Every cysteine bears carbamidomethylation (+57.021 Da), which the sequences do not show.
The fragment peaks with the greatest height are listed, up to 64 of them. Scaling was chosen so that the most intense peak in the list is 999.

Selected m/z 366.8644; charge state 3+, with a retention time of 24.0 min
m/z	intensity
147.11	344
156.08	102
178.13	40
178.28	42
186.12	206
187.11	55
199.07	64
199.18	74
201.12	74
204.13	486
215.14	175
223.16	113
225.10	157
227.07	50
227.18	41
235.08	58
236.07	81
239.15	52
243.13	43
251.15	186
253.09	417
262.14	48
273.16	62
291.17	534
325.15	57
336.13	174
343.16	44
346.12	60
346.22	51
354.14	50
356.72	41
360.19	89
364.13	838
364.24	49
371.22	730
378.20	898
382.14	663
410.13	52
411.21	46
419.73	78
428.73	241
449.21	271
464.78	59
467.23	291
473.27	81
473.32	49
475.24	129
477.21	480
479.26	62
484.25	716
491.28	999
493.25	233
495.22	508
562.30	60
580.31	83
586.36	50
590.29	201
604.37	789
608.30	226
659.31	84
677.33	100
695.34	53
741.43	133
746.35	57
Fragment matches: 147.11 (y1) | 204.13 (y2) | 291.17 (y3) | 378.20 (y4) | 491.28 (y5) | 604.37 (y6) | 741.43 (y7) | 371.22 (y7++) | 428.73 (y8++) | 493.25 (y9++) | 243.13 (b2) | 495.22 (b4) | 608.30 (b5) | 186.12 (y2-H2O) | 187.11 (y2-NH3) | 273.16 (y3-H2O) | 360.19 (y4-H2O) | 473.27 (y5-H2O) | 586.36 (y6-H2O) | 419.73 (y8-H2O++) | 484.25 (y9-H2O++) | 477.21 (b4-H2O) | 590.29 (b5-H2O) | 215.14 (a2) | 467.23 (a4) | 580.31 (a5) | 199.18 (internal-LL-CO) | 201.12 (internal-LS) | 223.16 (internal-HL-CO) | 225.10 (internal-DH-CO) | 227.18 (internal-LL) | 251.15 (internal-HL) | 253.09 (internal-DH) | 364.13 (internal-EDH-H2O) | 364.24 (internal-HLL) | 382.14 (internal-EDH) | 479.26 (internal-DHLL)
Suggested sequence: IEDHLLSSGK
Estimated probability: 0.99
Formula: C47H79N13O17 | Calculated mass: 1097.5717 Da | Bonds covered: 9 of 9 | Protein: Tumor necrosis factor receptor superfamily member 10B (TNFRSF10B, O14763) | Species: Homo sapiens | Neutral mass: 1097.571 Da

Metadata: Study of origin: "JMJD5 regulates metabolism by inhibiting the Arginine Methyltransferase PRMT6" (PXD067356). Organisms in this study: Homo sapiens and Mus musculus. Experimental condition: genotype: JMJD5 wild type. Cleaved with trypsin. The instrument in this experiment was Orbitrap Fusion Lumos; ions were fragmented by HCD.